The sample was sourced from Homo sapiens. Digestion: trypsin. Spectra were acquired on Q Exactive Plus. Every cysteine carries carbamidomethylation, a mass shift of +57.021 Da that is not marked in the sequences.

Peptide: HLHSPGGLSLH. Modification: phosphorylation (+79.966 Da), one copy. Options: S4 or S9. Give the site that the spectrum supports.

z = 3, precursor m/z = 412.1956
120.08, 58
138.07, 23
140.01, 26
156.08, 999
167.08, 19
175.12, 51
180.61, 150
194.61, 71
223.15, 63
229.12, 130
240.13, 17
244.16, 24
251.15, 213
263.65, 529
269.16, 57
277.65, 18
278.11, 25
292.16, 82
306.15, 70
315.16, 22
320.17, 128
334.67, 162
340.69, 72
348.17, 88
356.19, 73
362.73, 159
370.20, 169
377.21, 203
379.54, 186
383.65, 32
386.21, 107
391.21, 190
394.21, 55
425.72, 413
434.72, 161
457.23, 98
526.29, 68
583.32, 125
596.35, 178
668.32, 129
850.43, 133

The peptide is HLHS(+79.97)PGGLSLH, with the modification on S4. The ions y7++ at 340.69, y3 at 356.19 and y6 at 583.32 fit S4 and not S9.

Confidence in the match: 99%
Assignments:
* 156.08 = y1
* 269.16 = y2
* 356.19 = y3
* 526.29 = y5
* 583.32 = y6
* 340.69 = y7++
* 251.15 = b2
* 194.61 = b3++
* 278.11 = b4++
* 383.65 = b7++
* 138.07 = y1-H2O
* 370.20 = b3-H2O
* 457.23 = b4-H3PO4
* 229.12 = b4-H3PO4++
* 277.65 = b5-H3PO4++
* 306.15 = b6-H3PO4++
* 668.32 = b7-H3PO4
* 334.67 = b7-H3PO4++
* 391.21 = b8-H3PO4++
* 434.72 = b9-H3PO4++
* 223.15 = a2
* 379.54 = prec-H3PO4+++
* 315.16 = int. GGLS